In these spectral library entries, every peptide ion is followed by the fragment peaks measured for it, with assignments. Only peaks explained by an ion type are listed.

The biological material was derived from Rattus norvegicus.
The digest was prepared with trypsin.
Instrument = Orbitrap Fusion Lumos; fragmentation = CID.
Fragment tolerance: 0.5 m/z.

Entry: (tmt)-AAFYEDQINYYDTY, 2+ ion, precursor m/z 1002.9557
380.18 27 y_3-H2O
398.15 10 y_3
519.33 14 b_3
543.30 38 y_4-H2O
561.15 28 y_4
682.51 10 b_4
706.33 10 y_5-H2O
724.29 22 y_5
811.41 24 b_5
820.36 30 y_6-H2O
838.35 69 y_6
839.30 37 y_6 13C
926.45 12 b_6
951.36 13 y_7
1054.47 28 b_7
1055.66 22 b_7 13C
1149.60 22 b_8-H2O
1150.57 25 b_8-NH3
1151.46 20 b_8-NH3 13C
1167.61 100 b_8
1194.56 18 y_9
1281.70 42 b_9
1444.76 65 b_10
1607.77 25 b_11
Confidence: near certain